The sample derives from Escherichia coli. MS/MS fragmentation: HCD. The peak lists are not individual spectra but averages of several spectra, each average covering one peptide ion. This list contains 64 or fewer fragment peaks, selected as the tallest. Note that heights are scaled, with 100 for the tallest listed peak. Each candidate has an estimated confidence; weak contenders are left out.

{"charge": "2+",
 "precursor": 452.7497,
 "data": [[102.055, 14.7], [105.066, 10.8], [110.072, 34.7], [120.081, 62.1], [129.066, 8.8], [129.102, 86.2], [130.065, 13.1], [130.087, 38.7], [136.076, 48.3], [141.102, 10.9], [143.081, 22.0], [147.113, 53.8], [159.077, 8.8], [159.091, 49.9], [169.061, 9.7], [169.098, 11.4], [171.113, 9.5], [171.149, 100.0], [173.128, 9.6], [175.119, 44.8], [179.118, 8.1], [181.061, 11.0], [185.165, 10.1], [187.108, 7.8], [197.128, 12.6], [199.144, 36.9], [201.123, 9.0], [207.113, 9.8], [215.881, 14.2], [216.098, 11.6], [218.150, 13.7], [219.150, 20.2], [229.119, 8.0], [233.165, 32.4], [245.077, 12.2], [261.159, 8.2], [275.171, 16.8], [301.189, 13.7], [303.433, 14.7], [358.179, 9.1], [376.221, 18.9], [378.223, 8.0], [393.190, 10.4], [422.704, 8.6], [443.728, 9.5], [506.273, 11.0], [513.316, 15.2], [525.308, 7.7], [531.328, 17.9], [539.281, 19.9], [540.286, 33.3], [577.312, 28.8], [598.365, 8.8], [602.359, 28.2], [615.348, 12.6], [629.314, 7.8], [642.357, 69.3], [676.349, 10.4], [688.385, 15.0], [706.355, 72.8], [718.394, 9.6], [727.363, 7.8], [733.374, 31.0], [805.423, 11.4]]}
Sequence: VVEALM[Oxidation]AR - 55%; else VVEALMSR - 30%
Matched peaks (first sequence):
m/z 102.055: imm E
m/z 171.149: a2
m/z 175.119: y1
m/z 199.144: b2
m/z 393.190: y3
m/z 506.273: y4
m/z 513.316: y5-CH4SO
m/z 577.312: y5
m/z 642.357: y6-CH4SO
m/z 706.355: y6
m/z 805.423: y7